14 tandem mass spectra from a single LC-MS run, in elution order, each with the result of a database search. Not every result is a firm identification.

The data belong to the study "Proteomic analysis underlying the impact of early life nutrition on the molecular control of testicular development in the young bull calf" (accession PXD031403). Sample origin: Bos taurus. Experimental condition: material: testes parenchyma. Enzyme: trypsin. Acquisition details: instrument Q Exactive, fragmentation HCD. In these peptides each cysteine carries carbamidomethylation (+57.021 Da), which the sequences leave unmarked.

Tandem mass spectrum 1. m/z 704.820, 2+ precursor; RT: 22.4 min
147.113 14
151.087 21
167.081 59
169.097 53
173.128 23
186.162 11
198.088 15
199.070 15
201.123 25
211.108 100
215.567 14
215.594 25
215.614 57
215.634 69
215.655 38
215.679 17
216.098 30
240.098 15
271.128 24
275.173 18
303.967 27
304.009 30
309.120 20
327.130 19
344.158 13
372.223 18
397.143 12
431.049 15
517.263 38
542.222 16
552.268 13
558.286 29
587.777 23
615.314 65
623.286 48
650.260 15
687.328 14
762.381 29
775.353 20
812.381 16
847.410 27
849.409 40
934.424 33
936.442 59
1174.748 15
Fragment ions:
y1: 147.113
b2-18: 199.070
y2: 275.173
b3-18: 327.130
int(SQQ): 344.158
b5-18: 542.222
y5: 558.286
y11-18(2+): 587.777
y6: 615.314
y7: 762.381
y8: 849.409
y9: 936.442
Leading candidate: ESQQSSFGPGEQK
ID confidence: secure
Other possibilities: n/a

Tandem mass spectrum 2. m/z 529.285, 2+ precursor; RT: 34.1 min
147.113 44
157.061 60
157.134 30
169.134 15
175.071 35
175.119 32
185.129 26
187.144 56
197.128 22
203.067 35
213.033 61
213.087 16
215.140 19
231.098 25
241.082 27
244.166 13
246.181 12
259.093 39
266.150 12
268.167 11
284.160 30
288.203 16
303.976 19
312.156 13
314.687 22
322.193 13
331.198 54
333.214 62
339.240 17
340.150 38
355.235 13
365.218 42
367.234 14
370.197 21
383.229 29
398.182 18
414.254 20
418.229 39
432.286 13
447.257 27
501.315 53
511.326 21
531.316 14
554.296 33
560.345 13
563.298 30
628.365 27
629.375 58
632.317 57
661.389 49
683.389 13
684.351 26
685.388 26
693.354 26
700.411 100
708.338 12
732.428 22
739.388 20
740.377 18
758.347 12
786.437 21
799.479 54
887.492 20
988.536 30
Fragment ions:
y1: 175.119
a2: 231.098
b2-18: 241.082
b2: 259.093
y2: 288.203
b3-18: 340.150
y4: 501.315
y5: 629.375
y6-17: 683.389
y6: 700.411
y7: 799.479
Leading candidate: EEVAQNVIR
ID confidence: secure
Other possibilities: n/a
Another precursor seems to contribute: SDPYHTTTGPLSPSK/3 at m/z 529.93, with y1 147.113, b2 203.067, y3 331.198, y4 418.229, y5 531.316, y6 628.365, y7 685.388, y8 786.437, y10 988.536

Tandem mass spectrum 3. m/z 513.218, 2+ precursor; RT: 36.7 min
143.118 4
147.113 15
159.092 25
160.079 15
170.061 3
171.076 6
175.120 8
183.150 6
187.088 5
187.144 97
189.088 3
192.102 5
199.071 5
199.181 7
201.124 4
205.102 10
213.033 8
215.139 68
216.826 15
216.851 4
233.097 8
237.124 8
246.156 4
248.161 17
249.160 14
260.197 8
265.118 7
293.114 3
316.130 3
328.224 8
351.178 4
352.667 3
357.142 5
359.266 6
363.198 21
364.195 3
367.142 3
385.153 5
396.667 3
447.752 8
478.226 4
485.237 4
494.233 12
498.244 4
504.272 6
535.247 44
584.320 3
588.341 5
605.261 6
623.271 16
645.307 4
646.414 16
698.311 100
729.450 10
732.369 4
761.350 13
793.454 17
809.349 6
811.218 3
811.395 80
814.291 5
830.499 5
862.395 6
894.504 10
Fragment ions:
y1: 147.113
imm(W): 159.092
a2: 189.088
b2-18: 199.071
y2: 248.161
b3-18: 385.153
y6-17(2+): 396.667
y4: 494.233
y5-18: 605.261
y5: 623.271
y6: 809.349
Leading candidate: ESWEMDTK
ID confidence: probable
Other possibilities: n/a
Another precursor seems to contribute: TLIYGDTSR/2 at m/z 513.27, with y1 175.120, b2 215.139, b3 328.224, y3 363.198, y4 478.226, y5 535.247, y6 698.311, y7 811.395

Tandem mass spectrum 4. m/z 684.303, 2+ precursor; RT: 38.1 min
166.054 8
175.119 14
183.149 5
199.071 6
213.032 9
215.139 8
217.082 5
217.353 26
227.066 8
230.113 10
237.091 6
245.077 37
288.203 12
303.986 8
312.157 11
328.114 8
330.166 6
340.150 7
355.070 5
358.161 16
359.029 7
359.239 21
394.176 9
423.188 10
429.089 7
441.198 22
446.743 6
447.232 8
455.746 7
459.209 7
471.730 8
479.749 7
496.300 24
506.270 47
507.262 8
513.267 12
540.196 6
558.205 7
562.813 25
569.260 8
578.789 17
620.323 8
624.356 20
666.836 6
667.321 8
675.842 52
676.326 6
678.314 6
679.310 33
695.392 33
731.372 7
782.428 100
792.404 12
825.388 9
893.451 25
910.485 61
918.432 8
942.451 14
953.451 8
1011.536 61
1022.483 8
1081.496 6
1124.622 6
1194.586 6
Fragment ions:
b2-18: 199.071
b2: 217.082
b3-18: 328.114
y3: 394.176
y8(2+): 447.232
y4: 507.262
b5-18: 558.205
y6: 679.310
y7: 792.404
y8: 893.451
y9: 1022.483
Leading candidate: ESEETLGDISCK
ID confidence: probable
Other possibilities: n/a

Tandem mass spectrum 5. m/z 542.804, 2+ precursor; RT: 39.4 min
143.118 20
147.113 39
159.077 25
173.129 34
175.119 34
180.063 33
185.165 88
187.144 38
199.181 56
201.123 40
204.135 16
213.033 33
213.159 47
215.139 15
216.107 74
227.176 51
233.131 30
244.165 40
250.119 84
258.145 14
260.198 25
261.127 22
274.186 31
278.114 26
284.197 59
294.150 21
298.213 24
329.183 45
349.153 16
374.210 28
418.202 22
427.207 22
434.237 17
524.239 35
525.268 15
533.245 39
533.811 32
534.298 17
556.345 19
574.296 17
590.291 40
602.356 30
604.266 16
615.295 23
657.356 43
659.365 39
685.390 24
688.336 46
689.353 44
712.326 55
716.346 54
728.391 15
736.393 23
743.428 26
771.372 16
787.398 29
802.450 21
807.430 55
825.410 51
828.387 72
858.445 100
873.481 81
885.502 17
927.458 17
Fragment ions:
y1: 147.113
y2: 244.165
y6: 556.345
y7: 685.390
y9: 885.502
Leading candidate: QASLEAGIAPK
ID confidence: favoured
Other possibilities: ILAVNGQDVR [outside chance]
Another sequence also explains some of the peaks.
Another precursor seems to contribute: IVALVGQSGGGK/2 at m/z 543.32, with y2 204.135, b2 213.159, b3 284.197, y7 590.291, y8 689.353, y10 873.481

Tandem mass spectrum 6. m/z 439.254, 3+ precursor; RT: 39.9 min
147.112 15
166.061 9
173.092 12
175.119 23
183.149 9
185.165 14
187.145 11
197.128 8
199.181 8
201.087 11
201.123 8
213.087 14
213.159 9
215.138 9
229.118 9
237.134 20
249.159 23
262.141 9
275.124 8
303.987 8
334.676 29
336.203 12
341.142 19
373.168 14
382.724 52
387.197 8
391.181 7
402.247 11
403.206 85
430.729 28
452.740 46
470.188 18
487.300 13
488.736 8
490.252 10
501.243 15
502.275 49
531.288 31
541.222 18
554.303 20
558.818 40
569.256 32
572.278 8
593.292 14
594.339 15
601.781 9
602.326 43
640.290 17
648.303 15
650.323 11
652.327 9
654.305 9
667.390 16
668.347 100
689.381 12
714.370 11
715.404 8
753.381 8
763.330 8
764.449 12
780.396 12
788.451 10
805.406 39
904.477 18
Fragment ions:
y1: 147.112
a2: 173.092
b2: 201.087
y6: 689.381
y7: 788.451
Leading candidate: AEITLVSTKPEK
ID confidence: probable
Other possibilities: n/a
Another precursor seems to contribute: VPDQEALVVHHENIR/4 at m/z 439.73, with y1 175.119, b2 197.128, y3 402.247, y4 531.288, b5 569.256, b6 640.290, y5 668.347, b7 753.381, y6 805.406, y7 904.477

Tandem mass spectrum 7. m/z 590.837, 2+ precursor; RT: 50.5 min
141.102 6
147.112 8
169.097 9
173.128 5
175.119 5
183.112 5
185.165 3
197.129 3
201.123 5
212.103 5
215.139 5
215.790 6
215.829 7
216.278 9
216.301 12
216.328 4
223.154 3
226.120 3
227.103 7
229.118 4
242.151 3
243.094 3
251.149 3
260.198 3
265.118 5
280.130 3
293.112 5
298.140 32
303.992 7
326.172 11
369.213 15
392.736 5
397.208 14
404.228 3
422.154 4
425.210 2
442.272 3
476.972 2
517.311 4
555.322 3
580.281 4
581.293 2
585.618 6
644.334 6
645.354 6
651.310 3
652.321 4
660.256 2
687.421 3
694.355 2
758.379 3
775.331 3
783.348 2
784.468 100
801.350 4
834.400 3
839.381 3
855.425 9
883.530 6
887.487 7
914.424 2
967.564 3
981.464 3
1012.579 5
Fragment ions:
a2: 141.102
b2: 169.097
y1: 175.119
int(VP): 197.129
int(EV-28): 201.123
int(PGA): 226.120
int(PE): 227.103
int(EV): 229.118
b3-18: 280.130
b3: 298.140
int(PEV): 326.172
a4: 369.213
y8(2+): 392.736
b4: 397.208
y9(2+): 442.272
y11(2+): 555.322
y7: 687.421
y8: 784.468
y9: 883.530
y10: 1012.579
Leading candidate: APEVPGAVVVSR
ID confidence: secure
Other possibilities: n/a

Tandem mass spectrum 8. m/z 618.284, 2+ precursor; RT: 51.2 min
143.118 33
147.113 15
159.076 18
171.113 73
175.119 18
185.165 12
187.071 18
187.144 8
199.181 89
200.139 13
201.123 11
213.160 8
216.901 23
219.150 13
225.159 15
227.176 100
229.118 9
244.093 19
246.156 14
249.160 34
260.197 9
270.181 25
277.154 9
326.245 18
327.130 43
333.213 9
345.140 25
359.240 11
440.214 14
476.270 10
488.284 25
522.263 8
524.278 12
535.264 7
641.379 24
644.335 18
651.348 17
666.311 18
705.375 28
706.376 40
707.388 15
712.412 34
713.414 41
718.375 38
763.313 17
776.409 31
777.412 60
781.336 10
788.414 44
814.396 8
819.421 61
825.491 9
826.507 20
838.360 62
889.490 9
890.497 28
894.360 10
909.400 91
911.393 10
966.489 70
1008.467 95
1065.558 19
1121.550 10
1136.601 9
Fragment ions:
y1: 175.119
a2: 201.123
b2: 229.118
y2: 246.156
y7: 763.313
y8: 894.360
Leading candidate: LDLMDEGTDAR
ID confidence: probable
Other possibilities: n/a

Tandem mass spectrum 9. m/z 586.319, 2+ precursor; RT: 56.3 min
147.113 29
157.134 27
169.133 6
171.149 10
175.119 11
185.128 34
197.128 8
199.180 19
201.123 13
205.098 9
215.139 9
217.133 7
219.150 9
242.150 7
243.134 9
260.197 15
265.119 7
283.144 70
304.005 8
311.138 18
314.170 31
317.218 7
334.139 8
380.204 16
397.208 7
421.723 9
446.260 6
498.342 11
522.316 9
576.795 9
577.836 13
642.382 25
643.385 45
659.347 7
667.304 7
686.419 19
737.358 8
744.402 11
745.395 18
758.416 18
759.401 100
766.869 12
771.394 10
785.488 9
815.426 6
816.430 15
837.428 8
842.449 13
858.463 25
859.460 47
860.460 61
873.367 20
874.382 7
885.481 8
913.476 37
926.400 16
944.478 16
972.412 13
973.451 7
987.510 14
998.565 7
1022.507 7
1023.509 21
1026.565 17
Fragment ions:
a2: 157.134
y1: 175.119
b2: 185.128
b3: 314.170
y7(2+): 380.204
y7: 759.401
y8: 858.463
y9: 987.510
Leading candidate: ALEVPSDITAR
ID confidence: probable
Other possibilities: n/a

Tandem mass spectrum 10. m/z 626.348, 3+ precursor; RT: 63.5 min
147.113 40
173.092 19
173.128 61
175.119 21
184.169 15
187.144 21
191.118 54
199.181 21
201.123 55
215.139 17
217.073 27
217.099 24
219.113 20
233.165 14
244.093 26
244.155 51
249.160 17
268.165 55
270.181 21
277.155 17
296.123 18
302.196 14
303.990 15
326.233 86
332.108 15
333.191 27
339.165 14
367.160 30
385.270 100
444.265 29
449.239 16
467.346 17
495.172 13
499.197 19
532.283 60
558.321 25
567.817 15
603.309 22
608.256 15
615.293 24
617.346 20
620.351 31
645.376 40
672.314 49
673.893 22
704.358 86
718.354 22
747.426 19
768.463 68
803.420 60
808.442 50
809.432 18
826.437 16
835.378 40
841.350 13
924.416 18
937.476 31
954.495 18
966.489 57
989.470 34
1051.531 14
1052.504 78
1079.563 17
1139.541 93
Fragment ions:
y1: 147.113
b3-17: 296.123
b4-17: 367.160
y5: 558.321
y10(2+): 567.817
y11(2+): 617.346
y12(2+): 673.893
y13(2+): 747.426
y7: 768.463
Leading candidate: QPSAFIVTQHPLPNTVK
ID confidence: probable
Other possibilities: n/a
Another precursor seems to contribute: ISDEYIAQWK/2 at m/z 626.81, with b2 201.123, y2 333.191, b5 608.256, y7 937.476, y8 1052.504, y9 1139.541

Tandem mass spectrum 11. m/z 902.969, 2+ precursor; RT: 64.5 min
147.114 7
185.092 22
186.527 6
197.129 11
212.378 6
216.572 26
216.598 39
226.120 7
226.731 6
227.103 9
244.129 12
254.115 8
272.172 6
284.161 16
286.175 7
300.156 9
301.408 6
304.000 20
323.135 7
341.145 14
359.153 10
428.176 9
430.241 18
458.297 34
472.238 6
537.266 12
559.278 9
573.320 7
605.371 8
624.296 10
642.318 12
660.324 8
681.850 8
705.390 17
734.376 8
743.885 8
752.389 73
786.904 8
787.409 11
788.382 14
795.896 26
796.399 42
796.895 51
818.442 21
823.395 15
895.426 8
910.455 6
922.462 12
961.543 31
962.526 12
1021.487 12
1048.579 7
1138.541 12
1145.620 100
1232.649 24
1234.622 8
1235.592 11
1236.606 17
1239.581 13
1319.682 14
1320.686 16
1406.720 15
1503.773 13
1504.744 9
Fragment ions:
y1: 147.114
int(SP): 185.092
b2-18: 197.129
b3-18: 284.161
y4: 458.297
y11(2+): 573.320
y5: 605.371
b7-18: 642.318
b7: 660.324
y15-17(2+): 743.885
y15(2+): 752.389
y16-18(2+): 786.904
y16-18(2+) iso1: 787.409
y16(2+): 795.896
y16(2+) iso1: 796.399
y16(2+) iso2: 796.895
y9: 961.543
y10: 1048.579
y11: 1145.620
y12: 1232.649
y13: 1319.682
y13 iso1: 1320.686
y14: 1406.720
y15: 1503.773
Leading candidate: LTSPSSSPSPTGTFPTLK
ID confidence: secure
Other possibilities: n/a

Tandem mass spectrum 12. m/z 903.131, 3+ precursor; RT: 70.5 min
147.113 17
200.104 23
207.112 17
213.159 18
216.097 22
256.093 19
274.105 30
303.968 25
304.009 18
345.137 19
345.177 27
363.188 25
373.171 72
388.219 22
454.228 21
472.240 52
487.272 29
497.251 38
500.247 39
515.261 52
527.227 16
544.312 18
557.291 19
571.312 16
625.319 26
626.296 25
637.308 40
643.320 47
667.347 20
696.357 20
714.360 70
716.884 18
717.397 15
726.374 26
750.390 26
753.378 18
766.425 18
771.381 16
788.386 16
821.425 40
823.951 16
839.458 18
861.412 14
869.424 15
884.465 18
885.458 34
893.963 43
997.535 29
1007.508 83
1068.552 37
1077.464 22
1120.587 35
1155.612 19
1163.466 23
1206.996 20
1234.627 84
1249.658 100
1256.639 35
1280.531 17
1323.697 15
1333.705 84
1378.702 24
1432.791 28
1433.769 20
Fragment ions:
y1: 147.113
b2: 200.104
y6: 726.374
y7: 839.458
y17(2+): 884.465
y9: 997.535
y10: 1068.552
y11: 1155.612
b11-18: 1234.627
y12: 1256.639
b12: 1323.697
Leading candidate: AQIQQFHSQIAAQTSASALAEELHK
ID confidence: probable
Other possibilities: n/a

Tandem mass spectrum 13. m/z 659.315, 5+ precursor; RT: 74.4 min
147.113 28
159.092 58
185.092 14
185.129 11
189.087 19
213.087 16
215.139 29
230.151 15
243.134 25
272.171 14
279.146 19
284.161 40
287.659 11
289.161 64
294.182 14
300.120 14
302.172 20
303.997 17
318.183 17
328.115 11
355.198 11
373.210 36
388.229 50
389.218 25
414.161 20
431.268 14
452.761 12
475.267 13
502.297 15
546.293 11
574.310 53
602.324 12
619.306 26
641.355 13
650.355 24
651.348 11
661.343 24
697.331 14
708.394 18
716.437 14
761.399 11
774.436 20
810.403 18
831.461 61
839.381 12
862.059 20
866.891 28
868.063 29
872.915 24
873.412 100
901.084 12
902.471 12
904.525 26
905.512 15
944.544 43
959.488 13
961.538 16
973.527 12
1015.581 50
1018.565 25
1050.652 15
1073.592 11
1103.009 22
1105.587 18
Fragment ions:
imm(W): 159.092
y5-17(2+): 279.146
y5(2+): 287.659
y3: 289.161
y4: 388.229
y5: 574.310
b20(2+): 1103.009
Leading candidate: AGQDHVDFGSTEPHTVLFHEPGSSSVWVGGR
ID confidence: uncertain
Other possibilities: n/a
Another precursor seems to contribute: DPSGGPVSLDFVK/2 at m/z 659.34, with y1 147.113, b2 213.087, b3 300.120, b5 414.161, y6 708.394, b9 810.403, y9 961.538, y10 1018.565, y11 1105.587

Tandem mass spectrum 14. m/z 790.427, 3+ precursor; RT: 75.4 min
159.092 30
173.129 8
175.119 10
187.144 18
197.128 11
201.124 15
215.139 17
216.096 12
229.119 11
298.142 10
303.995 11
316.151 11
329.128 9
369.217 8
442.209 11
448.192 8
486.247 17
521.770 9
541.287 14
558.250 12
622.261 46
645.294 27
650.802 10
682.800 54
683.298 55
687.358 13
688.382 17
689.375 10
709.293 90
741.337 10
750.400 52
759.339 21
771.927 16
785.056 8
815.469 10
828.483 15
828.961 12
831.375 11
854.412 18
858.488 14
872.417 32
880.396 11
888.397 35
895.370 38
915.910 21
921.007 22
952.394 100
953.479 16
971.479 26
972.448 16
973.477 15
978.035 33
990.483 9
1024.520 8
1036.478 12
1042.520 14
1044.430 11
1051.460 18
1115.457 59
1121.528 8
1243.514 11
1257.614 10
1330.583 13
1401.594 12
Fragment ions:
a2: 201.124
b2: 229.119
b3-18: 298.142
b3: 316.151
y14(2+): 771.927
y15(2+): 828.483
y17(2+): 921.007
y18(2+): 978.035
Leading candidate: IDSVNGQITTIAVLDRESPNVK
ID confidence: probable
Other possibilities: n/a
Another precursor seems to contribute: LTESPCALVASQYGWSGNM[Oxidation]ER/3 at m/z 791.36, with y1 175.119, b2 215.139, y5 622.261, y6 709.293, b7 759.339, b8 872.417, y7 895.370, y8 952.394, b10 1042.520, y9 1115.457, y10 1243.514, b12 1257.614, y12 1401.594